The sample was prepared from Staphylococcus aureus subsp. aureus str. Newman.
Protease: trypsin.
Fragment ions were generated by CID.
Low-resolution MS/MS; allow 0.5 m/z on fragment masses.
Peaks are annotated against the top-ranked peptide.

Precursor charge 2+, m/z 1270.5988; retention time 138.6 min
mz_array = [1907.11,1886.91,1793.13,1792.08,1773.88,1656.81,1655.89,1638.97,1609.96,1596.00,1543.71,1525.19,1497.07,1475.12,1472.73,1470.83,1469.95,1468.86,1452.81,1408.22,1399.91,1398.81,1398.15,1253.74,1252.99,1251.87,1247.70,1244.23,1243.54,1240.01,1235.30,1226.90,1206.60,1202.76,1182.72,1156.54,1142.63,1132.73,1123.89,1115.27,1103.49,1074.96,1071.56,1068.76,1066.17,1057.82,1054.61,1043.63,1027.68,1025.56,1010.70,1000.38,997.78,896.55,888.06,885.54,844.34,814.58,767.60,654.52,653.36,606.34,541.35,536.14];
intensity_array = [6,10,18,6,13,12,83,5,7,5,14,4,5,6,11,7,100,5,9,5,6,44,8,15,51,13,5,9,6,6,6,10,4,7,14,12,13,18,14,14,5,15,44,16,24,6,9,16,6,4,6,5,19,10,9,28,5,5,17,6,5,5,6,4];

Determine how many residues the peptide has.
It has 21 residues.

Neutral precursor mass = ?
M = (m/z − 1.00728) × 2 = 2539.183 Da.

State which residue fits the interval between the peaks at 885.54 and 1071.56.
The residue mass of tryptophan (W) is 186.08, which matches the gap of 186.02.

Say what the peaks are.
mz,ion
541.35,y4
654.52,y5
767.60,y6
896.55,y7
997.78,y8
1068.76,y9
1182.72,y10
1398.81,y12
1469.95,y13
1655.89,y14
1793.13,y15
1907.11,y16
1010.70,y17^2
1132.73,y19^2
885.54,b7
1071.56,b8
1142.63,b9
1472.73,b12
1543.71,b13
1773.88,b15
1886.91,b16
1251.87,y11-H2O
1452.81,y13-NH3
1638.97,y14-NH3
1066.17,y18-H2O^2
1123.89,y19-H2O^2
1054.61,b8-NH3
606.34,a5
1043.63,a8
1399.91,y12 M+1
1470.83,y13 M+1
1656.81,y14 M+1

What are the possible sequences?
1) FEDELNHWAESNATELLNEIR(+10), 99%

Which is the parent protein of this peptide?
ATP synthase subunit alpha (atpA, A6QIU9), residues 456 to 476.

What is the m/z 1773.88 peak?
What appears at m/z 1773.88 is b15, namely the first 15 residues (FEDELNHWAESNATE), charge 1+.